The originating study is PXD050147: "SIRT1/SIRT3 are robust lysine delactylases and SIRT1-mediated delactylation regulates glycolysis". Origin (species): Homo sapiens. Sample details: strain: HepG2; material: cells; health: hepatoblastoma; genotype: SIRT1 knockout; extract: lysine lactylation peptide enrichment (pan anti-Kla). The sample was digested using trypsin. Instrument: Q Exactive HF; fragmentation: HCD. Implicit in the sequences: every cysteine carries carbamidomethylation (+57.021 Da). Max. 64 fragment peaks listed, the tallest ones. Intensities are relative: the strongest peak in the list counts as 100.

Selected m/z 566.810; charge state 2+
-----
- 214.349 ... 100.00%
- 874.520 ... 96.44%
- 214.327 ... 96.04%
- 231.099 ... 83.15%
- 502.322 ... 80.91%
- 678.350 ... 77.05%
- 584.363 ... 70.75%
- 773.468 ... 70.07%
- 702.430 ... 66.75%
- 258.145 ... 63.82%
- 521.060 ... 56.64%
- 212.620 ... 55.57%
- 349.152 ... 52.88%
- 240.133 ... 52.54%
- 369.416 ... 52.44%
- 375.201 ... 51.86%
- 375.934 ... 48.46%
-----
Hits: {"EETAK[+72.0211]LIEK": "75%", "another sequence or form": "25%"}
Neutral mass: 1131.605 Da
Fragment annotation:
-----
- 214.349 ... 100.00% "?"
- 874.520 ... 96.44% "y7"
- 214.327 ... 96.04% "?"
- 231.099 ... 83.15% "a2"
- 502.322 ... 80.91% "y4"
- 678.350 ... 77.05% "?"
- 584.363 ... 70.75% "?"
- 773.468 ... 70.07% "y6"
- 702.430 ... 66.75% "y5"
- 258.145 ... 63.82% "y2-H2O"
- 521.060 ... 56.64% "?"
- 212.620 ... 55.57% "?"
- 349.152 ... 52.88% "?"
- 240.133 ... 52.54% "?"
- 369.416 ... 52.44% "?"
- 375.201 ... 51.86% "?"
- 375.934 ... 48.46% "?"
-----